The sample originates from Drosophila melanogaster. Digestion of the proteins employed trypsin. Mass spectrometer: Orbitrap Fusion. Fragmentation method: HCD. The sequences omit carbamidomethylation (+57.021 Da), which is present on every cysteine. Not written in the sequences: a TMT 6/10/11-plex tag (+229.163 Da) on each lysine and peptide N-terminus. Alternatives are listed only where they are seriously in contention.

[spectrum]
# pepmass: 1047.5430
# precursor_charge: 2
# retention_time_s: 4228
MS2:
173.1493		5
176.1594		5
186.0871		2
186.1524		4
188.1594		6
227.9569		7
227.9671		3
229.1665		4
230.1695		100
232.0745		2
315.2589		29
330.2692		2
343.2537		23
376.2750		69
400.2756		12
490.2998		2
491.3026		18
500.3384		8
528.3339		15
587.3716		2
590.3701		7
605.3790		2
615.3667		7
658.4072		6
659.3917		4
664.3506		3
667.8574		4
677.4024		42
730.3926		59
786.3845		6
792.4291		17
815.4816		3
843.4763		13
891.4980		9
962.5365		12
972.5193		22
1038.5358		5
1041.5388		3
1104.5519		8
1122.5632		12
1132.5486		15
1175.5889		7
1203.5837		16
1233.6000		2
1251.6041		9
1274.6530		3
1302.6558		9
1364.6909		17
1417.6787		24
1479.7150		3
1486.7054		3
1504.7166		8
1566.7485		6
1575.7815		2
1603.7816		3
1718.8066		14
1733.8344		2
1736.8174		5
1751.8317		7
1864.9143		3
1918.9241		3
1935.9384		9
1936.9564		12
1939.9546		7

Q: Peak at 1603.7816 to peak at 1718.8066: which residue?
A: Observed 115.0250, residue mass 115.0269, matched to aspartate (D).

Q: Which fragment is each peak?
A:
y1 +K	376.2750
y2 +D	491.3026
y3 +V	590.3701
y4 +S	677.4024
y5 +D	792.4291
y6 +V	891.4980
y7 +A	962.5365
y8 +C	1122.5632
y9 +E	1251.6041
y10 +I	1364.6909
y11 +D	1479.7150
y12 +S	1566.7485
y14 +GQ	1751.8317
b1 +I	343.2537
b2 +G	400.2756
b3 +Q	528.3339
b4 +S	615.3667
b5 +D	730.3926
b6 +I	843.4763
b7 +E	972.5193
b8 +C	1132.5486
b9 +A	1203.5837
b10 +V	1302.6558
b11 +D	1417.6787
b12 +S	1504.7166
b13 +V	1603.7816
b14 +D	1718.8066
y4-H2O	659.3917
y8-H2O	1104.5519
y9-H2O	1233.6000
y14-H2O	1733.8344
b12-H2O	1486.7054
a1	315.2589
a3	500.3384
a4	587.3716
a6	815.4816
a9	1175.5889
a10	1274.6530
a13	1575.7815
precursor-H2O++	1038.5358
int GQ	186.0871
int CA	232.0745
whole tag	230.1695

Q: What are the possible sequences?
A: IGQSDIECAVDSVDK (99%)

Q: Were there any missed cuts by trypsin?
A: No, none.

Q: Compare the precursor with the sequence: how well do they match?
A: Calculated m/z 1047.5431 implies an error of -0.1 ppm.

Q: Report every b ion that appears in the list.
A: b1, b2, b3, b4, b5, b6, b7, b8, b9, b10, b11, b12, b13 and b14.